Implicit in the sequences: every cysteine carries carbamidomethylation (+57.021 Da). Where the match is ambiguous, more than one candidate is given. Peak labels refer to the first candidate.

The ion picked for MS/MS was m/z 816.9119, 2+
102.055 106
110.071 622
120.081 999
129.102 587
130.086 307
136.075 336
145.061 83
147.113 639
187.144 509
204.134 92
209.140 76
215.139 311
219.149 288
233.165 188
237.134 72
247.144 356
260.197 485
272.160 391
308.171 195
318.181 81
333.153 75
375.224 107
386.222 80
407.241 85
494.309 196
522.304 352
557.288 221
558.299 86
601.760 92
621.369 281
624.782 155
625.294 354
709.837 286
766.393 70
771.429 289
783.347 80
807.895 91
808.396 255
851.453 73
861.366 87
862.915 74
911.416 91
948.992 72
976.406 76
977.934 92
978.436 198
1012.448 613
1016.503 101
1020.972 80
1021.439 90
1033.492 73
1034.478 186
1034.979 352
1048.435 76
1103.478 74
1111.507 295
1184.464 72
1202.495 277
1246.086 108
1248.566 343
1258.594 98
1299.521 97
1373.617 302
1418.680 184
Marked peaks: 147.11 [y1+]; 260.20 [y2+]; 375.22 [y3+]; 1012.45 [y8+]; 1111.51 [y9+]; 1248.57 [y10+]; 624.78 [y10++]; 1418.68 [y12+]; 709.84 [y12++]; 766.39 [y13++]; 215.14 [b2+]; 272.16 [b3+]; 522.30 [b5+]; 621.37 [b6+]; 851.45 [b8+]; 1258.59 [b11+]; 1373.62 [b12+]; 129.10 [y1-H2O+]; 130.09 [y1-NH3+]; 187.14 [a2+]; 494.31 [a5+]; 807.90 [prec-H2O++]; 808.40 [prec-NH3++]; 209.14 [internal-HV-CO]; 237.13 [internal-HV]; 308.17 [internal-GLH]; 407.24 [internal-GLHV]; 102.06 [immonium E]; 110.07 [immonium H]; 136.08 [immonium Y]
ID: TIGLHVTEYEDN(deam)LK
Match confidence: high
Alternative assignments: nothing close
PTMs: deamidation on N12
Formula: C72H113N17O26
Calculated mass: 1631.8043 Da
Protein: Electron transfer flavoprotein-ubiquinone oxidoreductase, mitochondrial (ETFDH, Q16134)
Observed mass: 1631.809 Da
Order not shown by the fragments: T7-E8, Y9-D11

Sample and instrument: The analysed material came from Homo sapiens. Conditions of this sample: method: Q Exactive, LC-MS/MS. Enzyme used for proteolysis: trypsin. The method of fragmentation was HCD.